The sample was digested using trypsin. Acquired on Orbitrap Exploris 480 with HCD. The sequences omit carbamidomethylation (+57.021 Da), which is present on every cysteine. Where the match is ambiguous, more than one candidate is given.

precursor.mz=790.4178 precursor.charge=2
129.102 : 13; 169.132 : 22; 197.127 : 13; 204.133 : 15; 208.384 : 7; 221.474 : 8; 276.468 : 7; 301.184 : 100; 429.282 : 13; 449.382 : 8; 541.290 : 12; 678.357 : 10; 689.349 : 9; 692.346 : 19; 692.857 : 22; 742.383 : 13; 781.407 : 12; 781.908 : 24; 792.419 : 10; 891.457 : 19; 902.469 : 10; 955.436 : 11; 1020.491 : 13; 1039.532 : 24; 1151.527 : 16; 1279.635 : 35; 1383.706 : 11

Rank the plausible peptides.
PVGSTVHNVEMKPGK
Chance of being right: 99%

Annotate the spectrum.
y1-H2O (129.102); a2 (169.132); b2 (197.127); y2 (204.133); y3 (301.184); y4 (429.282); b6 (541.290); b7 (678.357); y6 (689.349); y13++ (692.346); p-H2O++ (781.407); p-NH3++ (781.908); b9 (891.457); y8 (902.469); b10 (1020.491); y9 (1039.532); b11 (1151.527); b12 (1279.635); y13 (1383.706)

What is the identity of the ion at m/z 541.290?
m/z 541.290 corresponds to b6, i.e. the first 6 residues (PVGSTV), charge 1+.